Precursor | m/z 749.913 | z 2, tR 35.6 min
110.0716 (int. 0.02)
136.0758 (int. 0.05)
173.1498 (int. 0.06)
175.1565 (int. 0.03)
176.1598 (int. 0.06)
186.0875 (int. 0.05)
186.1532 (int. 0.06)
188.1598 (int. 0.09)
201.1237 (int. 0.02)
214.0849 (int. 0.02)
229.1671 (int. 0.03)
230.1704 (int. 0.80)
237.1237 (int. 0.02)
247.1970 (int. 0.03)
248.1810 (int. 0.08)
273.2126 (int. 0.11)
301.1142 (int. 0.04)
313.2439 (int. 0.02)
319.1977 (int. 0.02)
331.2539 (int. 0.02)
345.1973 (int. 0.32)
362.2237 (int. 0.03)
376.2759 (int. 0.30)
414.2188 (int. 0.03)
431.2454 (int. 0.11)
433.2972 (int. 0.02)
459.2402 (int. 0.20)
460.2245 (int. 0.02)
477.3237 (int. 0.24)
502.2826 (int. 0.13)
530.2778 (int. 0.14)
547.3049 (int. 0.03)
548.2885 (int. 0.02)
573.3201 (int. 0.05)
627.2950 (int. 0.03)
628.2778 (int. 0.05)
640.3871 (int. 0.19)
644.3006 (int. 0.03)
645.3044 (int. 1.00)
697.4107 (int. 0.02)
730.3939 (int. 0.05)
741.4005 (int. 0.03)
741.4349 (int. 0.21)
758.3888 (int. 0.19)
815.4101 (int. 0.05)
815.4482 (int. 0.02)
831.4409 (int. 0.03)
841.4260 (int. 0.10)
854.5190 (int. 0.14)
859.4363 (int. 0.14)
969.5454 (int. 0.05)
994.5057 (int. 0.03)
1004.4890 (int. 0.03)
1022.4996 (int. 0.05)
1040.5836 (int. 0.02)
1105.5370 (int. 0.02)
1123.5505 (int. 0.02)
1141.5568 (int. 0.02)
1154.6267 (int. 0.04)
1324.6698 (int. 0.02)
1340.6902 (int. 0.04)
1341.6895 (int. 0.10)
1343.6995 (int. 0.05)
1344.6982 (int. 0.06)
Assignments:
376.2759  y1+
477.3237  y2+
640.3871  y3+
741.4349  y4+
854.5190  y5+
969.5454  y6+
1040.5836  y7+
1154.6267  y8+
345.1973  b1+
459.2402  b2+
530.2778  b3+
645.3044  b4+
758.3888  b5+
859.4363  b6+
1022.4996  b7+
1123.5505  b8+
627.2950  b4-H2O+
628.2778  b4-NH3+
841.4260  b6-H2O+
1004.4890  b7-H2O+
1105.5370  b8-H2O+
431.2454  a2+
502.2826  a3+
730.3939  a5+
831.4409  a6+
994.5057  a7+
741.4005  precursor-NH3++
186.0875  int. NA
301.1142  int. NAD
136.0758  imm(Y)
230.1704  intact tag
Assignment: (+229.16)-DNADITYTK(+229.16)
Confidence in the match: 0.99
Other possibilities: none close
Mods: a TMT 6/10/11-plex tag on the N-terminus and a TMT 6/10/11-plex tag on K9
Molecular formula: C60[13C]8H109N13[15N]2O22
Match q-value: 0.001
From protein: CCAAT-box DNA binding protein subunit B (PF3D7_0618000, C6KT20)
Residues the ladder does not order: none

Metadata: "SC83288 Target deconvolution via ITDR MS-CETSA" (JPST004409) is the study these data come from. The material is from Plasmodium falciparum. Sample conditions: run type: fraction series; material: live cells; treatment: SC83288 dose series and vehicle (DMSO); thermal challenge temperature: 37 °C; TMT channels: 10-point SC83288 concentration range and DMSO; fraction: 8. The protein sample was treated with trypsin for digestion. The measurements used Q Exactive as the mass spectrometer and HCD for fragmentation.